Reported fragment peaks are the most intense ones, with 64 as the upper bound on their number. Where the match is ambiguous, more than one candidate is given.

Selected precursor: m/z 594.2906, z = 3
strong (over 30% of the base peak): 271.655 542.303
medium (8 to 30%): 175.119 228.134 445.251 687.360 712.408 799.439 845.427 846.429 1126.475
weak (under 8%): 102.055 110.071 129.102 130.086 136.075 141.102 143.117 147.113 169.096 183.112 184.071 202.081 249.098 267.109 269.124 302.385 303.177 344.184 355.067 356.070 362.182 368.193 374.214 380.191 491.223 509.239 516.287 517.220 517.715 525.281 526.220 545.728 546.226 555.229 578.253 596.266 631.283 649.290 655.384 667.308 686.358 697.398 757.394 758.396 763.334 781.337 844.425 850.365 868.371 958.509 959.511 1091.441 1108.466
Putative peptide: EHLESANSNSGIPAAQR
Est. probability: 99%
Modifications: none; Precursor mass error: -0.0 ppm; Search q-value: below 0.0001; Protein's organism: Mus musculus; Order not fixed by the main ion series: E1-H2, N7-S8
Peaks accounted for: 102.055 -> a1, 110.071 -> H immonium, 141.102 -> PA-CO internal, 169.096 -> PA internal, 175.119 -> y1, 184.071 -> NS-H2O internal, 202.081 -> NS internal, 249.098 -> b2-H2O, 267.109 -> b2, 271.655 -> y5(2+), 303.177 -> y2, 362.182 -> b3-H2O, 368.193 -> PAAQ internal, 374.214 -> y3, 380.191 -> b3, 445.251 -> y4, 491.223 -> b4-H2O, 509.239 -> b4, 525.281 -> y5-NH3, 526.220 -> b10-H2O(2+), 542.303 -> y5, 555.229 -> b11-NH3(2+), 578.253 -> b5-H2O, 596.266 -> b5, 649.290 -> b6-H2O, 655.384 -> y6, 667.308 -> b6, 712.408 -> y7, 763.334 -> b7-H2O, 799.439 -> y8, 850.365 -> b8-H2O, 868.371 -> b8, 1108.466 -> b11-H2O, 1126.475 -> b11
Probably co-isolated: AGVISAPQSQAR/2 at m/z 592.82, with 228.134 -> b3, 686.358 -> y6, 757.394 -> y7, 844.425 -> y8

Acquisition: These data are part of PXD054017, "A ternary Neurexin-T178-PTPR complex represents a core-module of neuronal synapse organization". Species listed for the study: Mus musculus and Rattus norvegicus. Sample details: material: brain membrane fraction; treatment: none (input membranes); method: Q Exactive HF-X, HCD top25. Proteins were cut into peptides with trypsin. The peptide ions were fragmented by HCD.